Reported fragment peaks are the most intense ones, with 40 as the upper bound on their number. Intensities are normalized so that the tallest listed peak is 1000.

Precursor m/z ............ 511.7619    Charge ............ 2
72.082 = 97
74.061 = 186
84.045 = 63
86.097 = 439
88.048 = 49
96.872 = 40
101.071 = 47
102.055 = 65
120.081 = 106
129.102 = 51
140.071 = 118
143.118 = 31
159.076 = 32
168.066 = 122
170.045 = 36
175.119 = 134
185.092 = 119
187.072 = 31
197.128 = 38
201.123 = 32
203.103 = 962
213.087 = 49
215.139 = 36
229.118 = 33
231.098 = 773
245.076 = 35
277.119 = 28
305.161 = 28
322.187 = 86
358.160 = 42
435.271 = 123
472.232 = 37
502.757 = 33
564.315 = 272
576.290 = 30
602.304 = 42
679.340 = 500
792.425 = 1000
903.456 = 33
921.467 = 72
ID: TELDELFR (confidence 0.99)
Molecular formula: C45H71N11O16; Calculated monoisotopic mass: 1021.5080 Da; Explained intensity: 84%; Cleavages seen: 7 of 7; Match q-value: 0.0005; Order taken from the database: none
What each peak is: 792.425 y6, 203.103 a2, 231.098 b2, 679.340 y5, 86.097 immonium L/I, 564.315 y4, 74.061 a1, 175.119 y1, 435.271 y3, 120.081 immonium F, 322.187 y2, 921.467 y7, 102.055 immonium E, 84.045 immonium E-H2O, 213.087 b2-H2O, 358.160 ELD internal, 245.076 DE internal, 229.118 LD internal, 903.456 y7-H2O, 502.757 prec-H2O(2+), 201.123 LD-CO internal, 305.161 y2-NH3

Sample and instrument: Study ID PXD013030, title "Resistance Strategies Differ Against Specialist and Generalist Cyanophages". Enzyme: trypsin. MS/MS on Q Exactive, fragmentation by HCD.